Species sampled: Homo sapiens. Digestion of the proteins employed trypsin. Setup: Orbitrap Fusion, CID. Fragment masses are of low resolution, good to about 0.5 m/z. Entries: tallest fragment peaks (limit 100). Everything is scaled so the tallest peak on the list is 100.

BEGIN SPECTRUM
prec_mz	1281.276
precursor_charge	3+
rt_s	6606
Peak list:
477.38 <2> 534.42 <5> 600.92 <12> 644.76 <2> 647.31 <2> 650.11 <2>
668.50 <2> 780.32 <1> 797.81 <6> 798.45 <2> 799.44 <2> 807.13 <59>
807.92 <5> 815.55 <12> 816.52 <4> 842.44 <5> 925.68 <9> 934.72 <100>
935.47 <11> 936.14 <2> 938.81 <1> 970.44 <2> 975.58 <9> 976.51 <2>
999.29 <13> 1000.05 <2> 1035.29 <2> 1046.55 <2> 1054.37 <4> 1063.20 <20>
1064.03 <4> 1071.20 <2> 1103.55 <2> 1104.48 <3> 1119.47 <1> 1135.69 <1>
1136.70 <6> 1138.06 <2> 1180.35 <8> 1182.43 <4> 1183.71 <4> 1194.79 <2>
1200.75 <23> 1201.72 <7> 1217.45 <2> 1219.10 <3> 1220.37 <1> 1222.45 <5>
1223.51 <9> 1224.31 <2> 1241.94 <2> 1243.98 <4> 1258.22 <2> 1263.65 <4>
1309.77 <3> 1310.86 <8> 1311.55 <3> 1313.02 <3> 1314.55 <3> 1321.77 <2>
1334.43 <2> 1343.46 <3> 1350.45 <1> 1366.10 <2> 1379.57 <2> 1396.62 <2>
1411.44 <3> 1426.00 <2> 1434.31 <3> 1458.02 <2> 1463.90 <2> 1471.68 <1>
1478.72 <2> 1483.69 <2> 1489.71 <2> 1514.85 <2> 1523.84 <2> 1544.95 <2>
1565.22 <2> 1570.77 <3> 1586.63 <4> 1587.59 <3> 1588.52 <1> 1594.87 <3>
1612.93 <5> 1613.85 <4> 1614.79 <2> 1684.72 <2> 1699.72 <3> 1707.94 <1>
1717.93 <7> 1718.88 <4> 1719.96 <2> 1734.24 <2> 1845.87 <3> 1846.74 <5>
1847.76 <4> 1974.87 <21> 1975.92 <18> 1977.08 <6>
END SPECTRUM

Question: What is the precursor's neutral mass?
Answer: (m/z − 1.00728) × 3 = 3840.806 Da.

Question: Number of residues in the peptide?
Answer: It has 39 residues.

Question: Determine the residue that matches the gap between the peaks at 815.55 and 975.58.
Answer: Difference 160.03, in line with cysteine (C) with carbamidomethylation (residue mass 160.03).

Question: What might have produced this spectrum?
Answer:
1. [Acetyl]-AEPSAATQSHSISSSSFGAEPSAPGGGGSPGAC[Carbamidomethyl]PALGTK[TMT6plex] | 99%

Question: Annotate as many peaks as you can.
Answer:
534.42 → y3
815.55 → y6
975.58 → y7
1200.75 → y10
600.92 → y10^2
1612.93 → y16
807.13 → y16^2
934.72 → y19^2
999.29 → y20^2
1063.20 → y22^2
1136.70 → y23^2
1180.35 → y24^2
1223.51 → y25^2
1310.86 → y27^2
798.45 → b8
1309.77 → b13
1483.69 → b15
1570.77 → b16
1717.93 → b17
1845.87 → b19
1974.87 → b20
1434.31 → b32^2
1594.87 → y16-H2O
925.68 → y19-H2O^2
1258.22 → y26-H2O^2
816.52 → y6 M+1
976.51 → y7 M+1
1201.72 → y10 M+1
1613.85 → y16 M+1
1718.88 → b17 M+1
1975.92 → b20 M+1